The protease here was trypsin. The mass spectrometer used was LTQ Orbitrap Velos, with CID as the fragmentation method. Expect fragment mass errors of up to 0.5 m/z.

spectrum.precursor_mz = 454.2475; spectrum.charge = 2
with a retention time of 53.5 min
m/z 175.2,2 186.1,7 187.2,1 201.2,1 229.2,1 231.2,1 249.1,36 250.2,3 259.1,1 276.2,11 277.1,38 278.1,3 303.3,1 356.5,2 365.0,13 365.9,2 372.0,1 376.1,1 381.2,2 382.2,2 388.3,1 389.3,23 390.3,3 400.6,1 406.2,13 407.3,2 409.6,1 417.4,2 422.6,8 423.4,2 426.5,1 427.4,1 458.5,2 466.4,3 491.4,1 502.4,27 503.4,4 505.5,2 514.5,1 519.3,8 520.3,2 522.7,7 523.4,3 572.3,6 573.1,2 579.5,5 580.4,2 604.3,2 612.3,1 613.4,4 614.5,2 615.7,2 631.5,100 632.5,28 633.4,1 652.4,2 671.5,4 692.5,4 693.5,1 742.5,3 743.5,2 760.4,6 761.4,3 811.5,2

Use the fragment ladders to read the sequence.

For precursor m/z 454.2475 and charge 2+: neutral mass 906.480 Da.

y series, C-terminal end first, starting from the mass of water plus a proton (19.018):
y1 175.2: +156.2 = R
y2 276.2: +101.0 = T
y3 389.3: +113.1 = L/I
y4 502.4: +113.1 = L/I
y5 631.5: +129.1 = E
y6 760.4: +128.9 = E
Between the last y ion and the whole peptide (MH+): 147.1 = F

b ions, from the N-terminus, starting at a proton (1.007):
b2 277.1: +276.1 = a gap that may be E + F, or E + M(+15.99), or L/I + Y (this step gives no order)
b3 406.2: +129.1 = E
b4 519.3: +113.1 = L/I
What remains between the final b ion and the whole peptide (MH+, less water)? 370.2 = a gap that this step does not resolve

The peptide in the match is FEELITR, at 906.481 Da by calculation. Note that the steps do not separate L from I.

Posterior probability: 0.99
Annotated peaks:
y1 +R 175.2
y2 +T 276.2
y3 +I 389.3
y4 +L 502.4
y5 +E 631.5
y6 +E 760.4
b2 +FE 277.1
b3 +E 406.2
b4 +L 519.3
y5-H2O 613.4
y6-H2O 742.5
a2 249.1
y3 13C 390.3
b3 13C 407.3
y4 13C 503.4
b4 13C 520.3
y5-H2O 13C 614.5
y6-H2O 13C 743.5
y6 13C 761.4